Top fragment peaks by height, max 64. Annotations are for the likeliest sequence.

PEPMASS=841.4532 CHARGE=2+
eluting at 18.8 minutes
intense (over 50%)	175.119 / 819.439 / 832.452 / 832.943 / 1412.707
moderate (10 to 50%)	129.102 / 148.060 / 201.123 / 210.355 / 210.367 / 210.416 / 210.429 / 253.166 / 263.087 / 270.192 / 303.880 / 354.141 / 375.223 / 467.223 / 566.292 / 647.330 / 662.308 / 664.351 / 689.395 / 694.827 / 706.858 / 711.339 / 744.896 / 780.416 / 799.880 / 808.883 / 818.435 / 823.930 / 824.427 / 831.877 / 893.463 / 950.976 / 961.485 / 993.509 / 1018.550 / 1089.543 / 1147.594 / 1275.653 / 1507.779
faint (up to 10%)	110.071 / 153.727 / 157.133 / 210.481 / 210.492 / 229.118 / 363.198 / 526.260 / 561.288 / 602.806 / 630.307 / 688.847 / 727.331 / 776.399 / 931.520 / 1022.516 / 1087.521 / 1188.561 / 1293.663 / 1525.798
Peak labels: y1 +R 175.12, y7 689.40, y8 +E 818.44, y9 +I 931.52, y10 +S 1018.55, y11 +E 1147.59, y12 +Q 1275.65, y13 +H 1412.71, y13 2+ 706.86, b2 +LR 270.19, b5 +HQE 664.35, b8 +SIE 993.51, b10 2+ +GA 561.29, b12 +TA 1293.66, b12 2+ 647.33, b14 +TL 1507.78, y14-NH3 2+ 776.40, b2-NH3 253.17, b11-H2O 2+ 602.81, b13-H2O 2+ 688.85, parent-H2O 2+ 832.45, parent-NH3 2+ 832.94, SI internal 201.12, imm. H 110.07
Interpretation: LRHQESIEGATATLR (0.99)
PTMs: none
Chemical formula: C70H120N24O24
Calculated mass: 1680.8907 Da
Intensity explained: 45%
Bonds covered: 10 of 14
Organism: Homo sapiens
Observed mass: 1680.892 Da

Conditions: This one is from Homo sapiens. The sample: material: right atrium biopsy; clinical group: mitral valve regurgitation; fraction: 8. Peptides were produced with trypsin as the protease. These are HCD spectra acquired on Q Exactive.